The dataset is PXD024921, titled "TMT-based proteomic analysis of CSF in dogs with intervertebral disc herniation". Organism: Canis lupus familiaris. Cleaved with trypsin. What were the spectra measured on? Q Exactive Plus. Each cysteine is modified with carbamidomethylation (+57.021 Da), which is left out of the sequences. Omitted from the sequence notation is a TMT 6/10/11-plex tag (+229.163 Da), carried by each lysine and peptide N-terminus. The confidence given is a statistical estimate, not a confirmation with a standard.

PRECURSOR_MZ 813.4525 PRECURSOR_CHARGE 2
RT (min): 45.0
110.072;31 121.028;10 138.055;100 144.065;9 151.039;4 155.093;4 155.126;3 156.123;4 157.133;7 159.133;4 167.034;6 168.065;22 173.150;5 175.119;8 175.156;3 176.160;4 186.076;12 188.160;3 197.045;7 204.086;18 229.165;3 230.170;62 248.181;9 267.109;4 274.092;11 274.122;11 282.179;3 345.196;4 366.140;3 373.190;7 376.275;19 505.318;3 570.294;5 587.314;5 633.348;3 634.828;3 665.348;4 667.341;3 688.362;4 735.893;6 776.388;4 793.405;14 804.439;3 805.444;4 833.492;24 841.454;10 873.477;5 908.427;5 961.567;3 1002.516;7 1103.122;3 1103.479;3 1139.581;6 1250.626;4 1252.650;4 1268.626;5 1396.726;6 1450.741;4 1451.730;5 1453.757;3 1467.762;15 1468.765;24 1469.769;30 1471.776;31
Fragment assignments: 376.28 y1, 505.32 y2, 665.35 y3, 793.41 y4, 908.43 y5, 633.35 y6++, 833.49 b3, 1250.63 b6, 804.44 precursor-H2O++, 230.17 tag ion
Shortlist:
* MKDQCEK	fairly confident
PTMs: only the fixed ones
Explained intensity: 22%
Bond coverage: 6 of 6
Protein match: Clusterin (CLU, P25473)
Residues: 294-300
Organism: Canis lupus
Residues whose order the peaks leave open: none